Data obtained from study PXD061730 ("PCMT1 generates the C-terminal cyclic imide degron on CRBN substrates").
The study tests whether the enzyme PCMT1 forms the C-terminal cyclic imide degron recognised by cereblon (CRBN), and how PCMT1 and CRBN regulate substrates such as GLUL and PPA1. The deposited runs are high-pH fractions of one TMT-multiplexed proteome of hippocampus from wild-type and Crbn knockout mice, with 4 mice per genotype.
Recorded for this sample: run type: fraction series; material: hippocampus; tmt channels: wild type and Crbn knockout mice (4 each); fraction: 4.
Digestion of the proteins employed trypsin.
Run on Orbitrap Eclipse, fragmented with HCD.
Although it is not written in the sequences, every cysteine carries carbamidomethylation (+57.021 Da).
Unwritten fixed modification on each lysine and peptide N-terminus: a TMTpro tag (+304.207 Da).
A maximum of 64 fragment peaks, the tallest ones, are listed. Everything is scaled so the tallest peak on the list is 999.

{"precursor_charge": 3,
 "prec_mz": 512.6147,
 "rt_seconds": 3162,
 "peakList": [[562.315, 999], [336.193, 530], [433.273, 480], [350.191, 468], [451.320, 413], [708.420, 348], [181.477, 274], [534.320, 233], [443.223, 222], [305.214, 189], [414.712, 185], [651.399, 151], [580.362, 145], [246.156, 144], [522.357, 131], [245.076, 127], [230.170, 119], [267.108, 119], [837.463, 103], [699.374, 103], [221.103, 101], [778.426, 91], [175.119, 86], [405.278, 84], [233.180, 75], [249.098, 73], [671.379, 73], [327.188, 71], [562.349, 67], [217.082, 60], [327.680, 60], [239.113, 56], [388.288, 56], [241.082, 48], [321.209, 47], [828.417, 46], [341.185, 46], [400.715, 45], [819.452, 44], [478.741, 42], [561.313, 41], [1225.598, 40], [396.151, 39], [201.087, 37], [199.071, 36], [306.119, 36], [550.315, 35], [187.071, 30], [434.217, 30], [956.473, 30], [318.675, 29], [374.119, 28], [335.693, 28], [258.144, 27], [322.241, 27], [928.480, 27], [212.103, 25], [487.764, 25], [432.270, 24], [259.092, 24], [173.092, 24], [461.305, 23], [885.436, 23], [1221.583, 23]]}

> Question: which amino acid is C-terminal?
Residue: lysine (K).

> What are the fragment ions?
- y1 +K, 451.320
- y2 +E, 580.362
- y3 +A, 651.399
- y4 +G, 708.420
- y5 +E, 837.463
- y6^2 +H, 487.764
- b1 +Q, 433.273
- b2 +E, 562.315
- b3 +H, 699.374
- b3^2, 350.191
- b4 +E, 828.417
- b4^2, 414.712
- b5 +G, 885.436
- b5^2, 443.223
- b6 +A, 956.473
- b6^2, 478.741
- y2-H2O, 562.349
- y5-H2O, 819.452
- b3-H2O^2, 341.185
- b5-H2O^2, 434.217
- a1, 405.278
- a2, 534.320
- a3, 671.379
- a6, 928.480
- AE-CO internal, 173.092
- EG internal, 187.071
- AE internal, 201.087
- EH-CO internal, 239.113
- EH-H2O internal, 249.098
- EH internal, 267.108
- EHE internal, 396.151
- tag ion, 305.214

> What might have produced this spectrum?
QEHEGAEK
Conf.: 99%
Other possibilities: -

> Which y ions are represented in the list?
y1, y2, y3, y4, y5 and y6.